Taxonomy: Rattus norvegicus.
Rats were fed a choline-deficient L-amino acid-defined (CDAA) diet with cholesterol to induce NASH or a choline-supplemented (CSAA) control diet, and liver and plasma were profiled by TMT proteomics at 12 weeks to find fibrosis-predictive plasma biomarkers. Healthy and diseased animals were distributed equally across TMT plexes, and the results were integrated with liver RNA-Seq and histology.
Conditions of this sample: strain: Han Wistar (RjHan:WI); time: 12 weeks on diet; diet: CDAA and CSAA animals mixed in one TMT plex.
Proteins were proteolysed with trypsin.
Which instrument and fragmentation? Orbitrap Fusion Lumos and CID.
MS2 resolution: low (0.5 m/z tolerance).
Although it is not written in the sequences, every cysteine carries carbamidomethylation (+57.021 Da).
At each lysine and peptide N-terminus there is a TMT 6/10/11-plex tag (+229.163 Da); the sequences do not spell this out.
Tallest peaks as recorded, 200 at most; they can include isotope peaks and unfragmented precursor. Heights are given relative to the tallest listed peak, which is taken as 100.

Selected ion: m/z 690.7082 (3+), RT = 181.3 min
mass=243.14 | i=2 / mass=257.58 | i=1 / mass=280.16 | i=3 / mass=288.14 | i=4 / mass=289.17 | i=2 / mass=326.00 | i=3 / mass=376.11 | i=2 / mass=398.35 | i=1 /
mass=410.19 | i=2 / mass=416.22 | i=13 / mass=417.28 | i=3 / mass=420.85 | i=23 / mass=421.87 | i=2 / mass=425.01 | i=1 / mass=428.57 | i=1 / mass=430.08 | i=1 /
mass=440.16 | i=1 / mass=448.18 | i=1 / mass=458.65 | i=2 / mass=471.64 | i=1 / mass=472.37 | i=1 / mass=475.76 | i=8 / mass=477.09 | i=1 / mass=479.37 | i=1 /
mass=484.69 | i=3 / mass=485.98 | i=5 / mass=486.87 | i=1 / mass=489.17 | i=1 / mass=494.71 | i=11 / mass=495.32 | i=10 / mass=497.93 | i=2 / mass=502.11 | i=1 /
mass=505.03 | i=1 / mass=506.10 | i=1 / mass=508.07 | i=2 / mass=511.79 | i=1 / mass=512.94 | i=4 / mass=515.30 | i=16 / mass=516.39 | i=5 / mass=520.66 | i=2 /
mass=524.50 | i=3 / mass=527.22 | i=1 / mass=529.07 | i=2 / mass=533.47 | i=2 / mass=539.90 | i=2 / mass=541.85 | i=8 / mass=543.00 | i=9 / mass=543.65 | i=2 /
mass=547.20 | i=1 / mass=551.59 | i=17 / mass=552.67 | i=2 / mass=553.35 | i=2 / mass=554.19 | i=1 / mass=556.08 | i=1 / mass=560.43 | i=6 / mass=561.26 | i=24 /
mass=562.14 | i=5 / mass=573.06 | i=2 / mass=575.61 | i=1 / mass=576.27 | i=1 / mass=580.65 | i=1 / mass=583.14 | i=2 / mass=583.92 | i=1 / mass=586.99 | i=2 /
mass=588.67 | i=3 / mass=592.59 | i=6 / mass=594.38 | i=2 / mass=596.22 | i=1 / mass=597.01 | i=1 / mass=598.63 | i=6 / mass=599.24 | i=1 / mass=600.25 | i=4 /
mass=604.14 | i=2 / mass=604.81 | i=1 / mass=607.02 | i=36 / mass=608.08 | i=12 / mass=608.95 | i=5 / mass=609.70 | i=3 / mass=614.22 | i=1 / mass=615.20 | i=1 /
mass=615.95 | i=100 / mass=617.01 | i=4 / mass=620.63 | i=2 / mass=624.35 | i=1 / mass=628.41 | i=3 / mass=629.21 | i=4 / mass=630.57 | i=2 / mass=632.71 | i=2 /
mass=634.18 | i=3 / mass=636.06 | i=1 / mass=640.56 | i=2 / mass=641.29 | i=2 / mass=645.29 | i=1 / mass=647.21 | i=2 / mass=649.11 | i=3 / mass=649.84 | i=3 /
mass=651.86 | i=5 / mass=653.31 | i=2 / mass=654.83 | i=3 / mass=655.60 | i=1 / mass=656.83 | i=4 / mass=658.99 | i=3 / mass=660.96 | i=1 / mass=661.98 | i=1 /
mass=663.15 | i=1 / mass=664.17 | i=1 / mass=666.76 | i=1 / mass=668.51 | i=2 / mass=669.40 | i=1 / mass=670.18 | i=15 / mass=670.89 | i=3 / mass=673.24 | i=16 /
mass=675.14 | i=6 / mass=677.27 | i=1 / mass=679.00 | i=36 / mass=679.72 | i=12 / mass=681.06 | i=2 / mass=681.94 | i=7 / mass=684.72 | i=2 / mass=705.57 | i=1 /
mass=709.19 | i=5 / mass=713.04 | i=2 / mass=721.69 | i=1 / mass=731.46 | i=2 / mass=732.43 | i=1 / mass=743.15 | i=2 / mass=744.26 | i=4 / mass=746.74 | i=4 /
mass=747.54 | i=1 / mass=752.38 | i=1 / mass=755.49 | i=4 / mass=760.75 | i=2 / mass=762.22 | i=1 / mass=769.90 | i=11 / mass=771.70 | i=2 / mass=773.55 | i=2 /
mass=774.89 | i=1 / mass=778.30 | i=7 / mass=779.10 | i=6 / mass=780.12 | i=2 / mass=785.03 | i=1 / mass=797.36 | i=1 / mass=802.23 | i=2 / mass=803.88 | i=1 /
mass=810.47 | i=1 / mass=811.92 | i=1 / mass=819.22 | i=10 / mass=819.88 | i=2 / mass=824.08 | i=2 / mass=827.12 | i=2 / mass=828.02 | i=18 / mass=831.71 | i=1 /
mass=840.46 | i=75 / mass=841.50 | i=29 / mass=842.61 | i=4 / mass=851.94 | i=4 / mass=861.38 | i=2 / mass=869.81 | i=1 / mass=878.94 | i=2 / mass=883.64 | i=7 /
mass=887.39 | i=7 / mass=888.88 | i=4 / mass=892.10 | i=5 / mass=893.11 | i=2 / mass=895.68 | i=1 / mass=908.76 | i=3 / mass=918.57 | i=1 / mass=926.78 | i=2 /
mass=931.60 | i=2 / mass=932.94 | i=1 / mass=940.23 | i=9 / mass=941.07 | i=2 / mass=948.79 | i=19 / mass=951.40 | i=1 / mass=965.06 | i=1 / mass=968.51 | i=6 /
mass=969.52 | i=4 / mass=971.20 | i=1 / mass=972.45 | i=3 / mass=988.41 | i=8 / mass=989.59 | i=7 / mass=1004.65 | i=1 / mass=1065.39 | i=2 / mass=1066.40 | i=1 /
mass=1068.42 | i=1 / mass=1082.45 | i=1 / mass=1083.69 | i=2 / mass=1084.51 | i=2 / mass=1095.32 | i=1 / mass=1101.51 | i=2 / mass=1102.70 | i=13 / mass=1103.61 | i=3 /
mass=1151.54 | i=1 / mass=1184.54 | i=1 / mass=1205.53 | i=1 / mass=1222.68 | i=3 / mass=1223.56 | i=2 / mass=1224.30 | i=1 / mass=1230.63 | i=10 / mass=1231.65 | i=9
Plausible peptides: {"AFLPDNTNQPDIVQLR": "almost certain"}
Molecular formula: C89[13C]4H149N24[15N]O28
Precursor mass error: -3.9 ppm
Share of listed intensity explained: 48%
Bonds covered: 10 of 15
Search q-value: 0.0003
Species: Rattus norvegicus
Specificity: one end was not made by the enzyme
Residues the ladder does not order: A1-L3, P4-N6, P10-D11
Assigned peaks: b9^2 615.95 | y7 840.46 | b9-H2O^2 607.02 | y7 M+1 841.50 | b3 561.26 | y7^2 420.85 | b15^2 948.79 | b13^2 828.02 | b8^2 551.59 | y4 515.30 | y3 416.22 | b7^2 494.71 | b9 1230.63 | b8-H2O^2 543.00 | b9 M+1 1231.65 | y8-H2O^2 475.76 | b7 988.41 | y9^2 541.85 | b6 887.39 | y8 968.51 | y4 M+1 516.39 | b3 M+1 562.14 | y8 M+1 969.52 | y2 288.14 | y3 M+1 417.28 | y5 628.41